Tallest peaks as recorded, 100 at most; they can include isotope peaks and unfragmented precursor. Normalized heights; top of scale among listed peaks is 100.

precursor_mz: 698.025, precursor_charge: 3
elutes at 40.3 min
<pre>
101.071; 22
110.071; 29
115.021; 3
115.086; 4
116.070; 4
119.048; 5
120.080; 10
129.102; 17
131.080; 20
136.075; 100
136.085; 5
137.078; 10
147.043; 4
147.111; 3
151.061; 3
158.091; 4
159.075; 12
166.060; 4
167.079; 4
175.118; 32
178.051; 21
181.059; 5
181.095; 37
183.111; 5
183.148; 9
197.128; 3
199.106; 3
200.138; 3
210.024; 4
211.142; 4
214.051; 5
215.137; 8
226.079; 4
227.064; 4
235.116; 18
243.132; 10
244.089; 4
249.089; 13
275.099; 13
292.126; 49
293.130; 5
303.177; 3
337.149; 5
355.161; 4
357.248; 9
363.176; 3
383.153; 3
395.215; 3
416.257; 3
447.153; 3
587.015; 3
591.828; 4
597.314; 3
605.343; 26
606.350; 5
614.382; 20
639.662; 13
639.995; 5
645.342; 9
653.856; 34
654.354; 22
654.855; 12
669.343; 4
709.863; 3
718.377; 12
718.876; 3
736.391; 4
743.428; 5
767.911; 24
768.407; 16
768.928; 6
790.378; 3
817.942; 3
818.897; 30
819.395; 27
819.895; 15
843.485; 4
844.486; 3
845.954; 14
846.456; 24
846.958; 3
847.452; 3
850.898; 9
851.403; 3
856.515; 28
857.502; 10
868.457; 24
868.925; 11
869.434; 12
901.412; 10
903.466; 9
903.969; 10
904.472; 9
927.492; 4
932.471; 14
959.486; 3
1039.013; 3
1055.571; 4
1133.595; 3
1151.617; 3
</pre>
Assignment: SAQDGVVEPHQMQQLIRR (0.90)
Modified residues: none | Molecular formula: C87H146N30O28S | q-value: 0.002 | Source protein: Ribonuclease J (rnj, O86842) | Protein positions: 521-538 | Observed mass: 2091.053 Da | Order taken from the database: S1-A2, G5-V6, P9-R17
Annotated peaks: Imm-Q at 101.071 | Imm-H at 110.071 | a2 at 131.080 | y1-17 at 158.091 | b2 at 159.075 | y1 at 175.118 | PHQ internal at 363.176 | y10-17^2 at 645.342 | y10^2 at 653.856 | y10^2 isotope at 654.354 | y10^2 2nd isotope at 654.855 | y11-17^2 at 709.863 | y11^2 at 718.377 | y11^2 isotope at 718.876 | y12^2 at 767.911 | y12^2 isotope at 768.407 | y14^2 at 845.954 | y14^2 isotope at 846.456 | y14^2 2nd isotope at 846.958 | y15^2 at 903.466 | y15^2 isotope at 903.969 | y15^2 2nd isotope at 904.472 | b17^2 at 959.486 | y8-17 at 1055.571

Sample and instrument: Organism of origin: Streptomyces coelicolor A3(2). YEME cultures treated with 0.25 µg/ml tetracycline for 2 h; 70S ribosomes purified by sucrose gradient, urea denatured, reduced, alkylated, trypsin digested, C18 cleaned; nanoLC C18 100 min gradient, Q Exactive HCD, label-free quantification in MaxQuant. Recorded for this sample: strain: A3(2); material: 70S ribosome fraction; genotype: wblC deletion mutant; treatment: tetracycline; dose: 0.25 µg/ml; time: 2 h. Protein digestion was performed with trypsin. For these measurements the instrument was Q Exactive and fragmentation was done by HCD.